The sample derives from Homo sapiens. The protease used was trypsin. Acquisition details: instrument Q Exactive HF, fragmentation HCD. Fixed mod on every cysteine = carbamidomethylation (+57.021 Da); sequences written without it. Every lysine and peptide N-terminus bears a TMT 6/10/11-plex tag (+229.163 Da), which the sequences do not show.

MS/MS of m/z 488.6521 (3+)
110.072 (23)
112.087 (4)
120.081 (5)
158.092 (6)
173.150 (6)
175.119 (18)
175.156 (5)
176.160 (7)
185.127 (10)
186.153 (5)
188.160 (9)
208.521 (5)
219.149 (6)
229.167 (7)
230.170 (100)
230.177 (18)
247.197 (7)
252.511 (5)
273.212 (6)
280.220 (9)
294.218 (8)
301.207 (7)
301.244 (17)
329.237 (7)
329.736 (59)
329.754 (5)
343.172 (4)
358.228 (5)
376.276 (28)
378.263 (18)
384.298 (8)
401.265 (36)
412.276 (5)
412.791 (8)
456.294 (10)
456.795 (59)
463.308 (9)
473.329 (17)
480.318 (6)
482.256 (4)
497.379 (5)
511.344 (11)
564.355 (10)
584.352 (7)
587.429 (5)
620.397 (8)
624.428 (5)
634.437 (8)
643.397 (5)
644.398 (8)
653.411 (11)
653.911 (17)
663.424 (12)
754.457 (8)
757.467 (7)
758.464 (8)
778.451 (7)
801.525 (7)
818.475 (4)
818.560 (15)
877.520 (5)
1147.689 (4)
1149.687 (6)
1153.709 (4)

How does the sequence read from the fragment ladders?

At charge 3+, a precursor m/z of 488.6521 gives a neutral mass of 1462.934 Da.

y-ion ladder, read starting at the C-terminus, from H2O plus a proton (19.018):
y1 376.276: +357.258 = K(+229.16)
y2 463.308: +87.032 = S
y3 564.355: +101.047 = T
y4 663.424: +99.069 = V
y5 778.451: +115.027 = D
y6 877.520: +99.069 = V
End of the y ladder to MH+: 586.42 = K(+229.16) with the terminal +229.16

b ladder from the N-terminus, baseline proton = 1.007:
b1 587.429: +586.422 = K(+229.16) with the terminal +229.16
b3 801.525: +214.096 = a gap consistent with D + V

Answer: the peptide is KVDVTSK, with calculated mass 1462.933 Da.

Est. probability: 99%
Matched peaks:
y1: 376.276
y2: 463.308
y3: 564.355
y4: 663.424
y5: 778.451
y6: 877.520
b1: 587.429
b1^2+: 294.218
b3: 801.525
b3^2+: 401.265
cleaved tag: 230.170